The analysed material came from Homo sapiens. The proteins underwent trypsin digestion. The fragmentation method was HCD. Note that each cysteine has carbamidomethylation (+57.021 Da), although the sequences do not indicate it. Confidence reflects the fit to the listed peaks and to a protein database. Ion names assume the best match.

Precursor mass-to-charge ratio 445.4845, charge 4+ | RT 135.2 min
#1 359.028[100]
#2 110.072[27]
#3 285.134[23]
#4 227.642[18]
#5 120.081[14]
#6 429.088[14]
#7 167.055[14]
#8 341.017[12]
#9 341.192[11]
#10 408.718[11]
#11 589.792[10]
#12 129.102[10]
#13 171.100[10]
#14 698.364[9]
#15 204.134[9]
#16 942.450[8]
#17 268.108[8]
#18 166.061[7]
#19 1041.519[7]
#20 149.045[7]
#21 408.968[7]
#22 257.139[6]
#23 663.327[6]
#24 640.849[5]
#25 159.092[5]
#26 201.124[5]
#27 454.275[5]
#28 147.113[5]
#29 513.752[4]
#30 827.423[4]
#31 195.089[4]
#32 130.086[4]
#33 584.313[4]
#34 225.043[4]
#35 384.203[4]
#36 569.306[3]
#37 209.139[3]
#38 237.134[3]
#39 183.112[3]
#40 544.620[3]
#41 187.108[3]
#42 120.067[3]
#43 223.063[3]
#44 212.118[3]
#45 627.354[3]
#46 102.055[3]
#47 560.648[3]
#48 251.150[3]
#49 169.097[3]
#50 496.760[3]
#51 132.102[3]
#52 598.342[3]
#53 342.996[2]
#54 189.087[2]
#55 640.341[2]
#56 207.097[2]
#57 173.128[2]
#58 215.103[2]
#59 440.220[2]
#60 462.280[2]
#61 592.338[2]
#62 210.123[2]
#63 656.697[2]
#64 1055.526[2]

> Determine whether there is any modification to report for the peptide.
No, nothing to report.

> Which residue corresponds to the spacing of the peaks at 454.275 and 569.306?
They sit 115.031 apart, and that matches aspartate (D) (residue mass 115.027).

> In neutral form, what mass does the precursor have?
Neutral mass: 1777.909 Da; formula: (m/z − 1.00728) × 4.

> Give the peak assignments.
147.113 [y1+]; 204.134 [y2+]; 341.192 [y3+]; 171.100 [y3++]; 454.275 [y4+]; 227.642 [y4++]; 569.306 [y5+]; 640.341 [y6+]; 584.313 [y10++]; 640.849 [y11++]; 698.364 [y12++]; 544.620 [y14+++]; 408.718 [y14++++]; 285.134 [b2+]; 384.203 [b3+]; 513.752 [b8++]; 663.327 [b11++]; 129.102 [y1-H2O+]; 130.086 [y1-NH3+]; 187.108 [y2-NH3+]; 257.139 [a2+]; 102.055 [imm. E]; 110.072 [imm. H]; 120.081 [imm. F]; 408.968 [y14++++ isotope]

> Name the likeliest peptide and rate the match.
FHVDLERELADLHGK [high, 99%]